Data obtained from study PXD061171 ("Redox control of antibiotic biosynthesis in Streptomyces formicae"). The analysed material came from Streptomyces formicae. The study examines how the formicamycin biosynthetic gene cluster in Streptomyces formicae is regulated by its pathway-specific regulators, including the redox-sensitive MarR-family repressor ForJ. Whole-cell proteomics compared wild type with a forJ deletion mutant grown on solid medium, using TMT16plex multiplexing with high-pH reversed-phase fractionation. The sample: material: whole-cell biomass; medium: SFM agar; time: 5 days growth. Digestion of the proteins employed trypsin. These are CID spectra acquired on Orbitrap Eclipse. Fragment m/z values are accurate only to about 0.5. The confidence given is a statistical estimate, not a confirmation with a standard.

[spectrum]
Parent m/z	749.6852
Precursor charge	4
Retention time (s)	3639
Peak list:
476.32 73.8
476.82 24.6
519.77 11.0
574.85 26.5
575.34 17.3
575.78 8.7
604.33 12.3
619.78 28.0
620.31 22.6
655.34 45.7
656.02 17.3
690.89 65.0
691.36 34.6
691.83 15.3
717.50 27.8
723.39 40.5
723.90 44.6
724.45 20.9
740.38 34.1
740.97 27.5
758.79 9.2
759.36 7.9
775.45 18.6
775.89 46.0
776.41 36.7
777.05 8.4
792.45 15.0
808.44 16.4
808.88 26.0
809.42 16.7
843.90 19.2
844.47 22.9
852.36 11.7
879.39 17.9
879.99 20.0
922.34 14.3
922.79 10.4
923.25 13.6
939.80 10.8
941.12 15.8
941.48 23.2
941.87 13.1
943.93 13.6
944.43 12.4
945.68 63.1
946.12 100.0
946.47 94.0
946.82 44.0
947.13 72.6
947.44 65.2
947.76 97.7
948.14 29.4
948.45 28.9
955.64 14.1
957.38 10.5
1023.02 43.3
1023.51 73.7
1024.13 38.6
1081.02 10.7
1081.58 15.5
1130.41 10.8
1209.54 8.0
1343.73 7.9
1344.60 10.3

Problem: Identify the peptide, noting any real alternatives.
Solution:
* [TMTpro]-K[TMTpro]VDSAEAAVAPAETGVVPPRPAVR - 0.99

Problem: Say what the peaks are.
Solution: 476.32 is b3++ | 519.77 is b4++ | 574.85 is y11++ | 619.78 is b6++ | 655.34 is b7++ | 690.89 is b8++ | 723.90 is y14++ | 740.38 is b9++ | 758.79 is y15++ | 775.45 is y7-NH3 | 775.89 is b10++ | 792.45 is y7 | 808.44 is y16++ | 844.47 is y17++ | 852.36 is b20+++ | 879.99 is y18++ | 941.48 is b23+++ | 943.93 is y19++ | 1023.51 is y21++ | 1081.02 is y22++ | 1130.41 is y23++

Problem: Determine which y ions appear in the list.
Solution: y7, y11, y14, y15, y16, y17, y18, y19, y21, y22 and y23.

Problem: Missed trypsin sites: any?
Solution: Missed cleavage count: 1; located after K1.

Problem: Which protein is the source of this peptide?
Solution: Dihydrolipoamide acetyltransferase component of pyruvate dehydrogenase complex (KY5_4135, A0A291QCG1), residues 132 to 155.

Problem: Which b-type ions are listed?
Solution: b3, b4, b6, b7, b8, b9, b10, b20 and b23.